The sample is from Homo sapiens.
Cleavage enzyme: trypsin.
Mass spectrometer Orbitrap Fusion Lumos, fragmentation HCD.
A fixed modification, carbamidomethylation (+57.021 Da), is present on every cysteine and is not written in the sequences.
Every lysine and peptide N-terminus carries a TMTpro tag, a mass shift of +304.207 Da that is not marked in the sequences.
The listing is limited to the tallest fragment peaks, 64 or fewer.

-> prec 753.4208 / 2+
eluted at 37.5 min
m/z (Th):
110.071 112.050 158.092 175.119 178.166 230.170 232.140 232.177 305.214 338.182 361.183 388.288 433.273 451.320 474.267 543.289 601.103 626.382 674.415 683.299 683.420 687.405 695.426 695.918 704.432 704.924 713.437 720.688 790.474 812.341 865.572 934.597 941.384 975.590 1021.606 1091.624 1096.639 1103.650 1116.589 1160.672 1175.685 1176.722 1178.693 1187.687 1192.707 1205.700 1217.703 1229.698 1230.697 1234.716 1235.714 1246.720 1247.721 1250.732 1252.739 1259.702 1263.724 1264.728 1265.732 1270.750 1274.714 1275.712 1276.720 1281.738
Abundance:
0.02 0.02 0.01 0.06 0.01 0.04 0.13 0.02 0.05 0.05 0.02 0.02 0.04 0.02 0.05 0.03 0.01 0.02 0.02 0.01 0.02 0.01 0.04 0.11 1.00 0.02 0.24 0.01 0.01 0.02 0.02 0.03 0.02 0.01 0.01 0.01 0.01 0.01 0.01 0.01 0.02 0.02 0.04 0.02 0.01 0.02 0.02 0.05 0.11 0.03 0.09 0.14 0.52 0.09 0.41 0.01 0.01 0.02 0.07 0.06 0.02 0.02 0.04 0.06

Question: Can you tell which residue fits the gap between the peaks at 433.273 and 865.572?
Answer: Taking the difference yields 432.299, in agreement with lysine (K) with a TMTpro tag, residue mass 432.302.

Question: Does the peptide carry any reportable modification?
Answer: Yes, the following: phosphorylation on S3.

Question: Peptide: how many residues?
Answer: A total of 7 residues.

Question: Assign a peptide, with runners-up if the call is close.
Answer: QKS[+79.9663]LEGR (almost certain)

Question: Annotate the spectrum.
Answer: 175.119 is y1 | 232.140 is y2 | 361.183 is y3 | 474.267 is y4 | 433.273 is b1 | 865.572 is b2 | 158.092 is y1-NH3 | 543.289 is y5-H3PO4 | 975.590 is y6-H3PO4 | 934.597 is b3-H3PO4 | 1176.722 is b5-H3PO4 | 704.432 is prec-H3PO4^2+ | 305.214 is tag ion

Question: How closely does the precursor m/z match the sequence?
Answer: The theoretical value, m/z 753.4203, yields a relative error of +0.7 ppm.

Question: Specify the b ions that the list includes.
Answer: b1 and b2.

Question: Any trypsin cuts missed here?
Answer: 1 left uncut: after K2.

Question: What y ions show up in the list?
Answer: y1, y2, y3 and y4.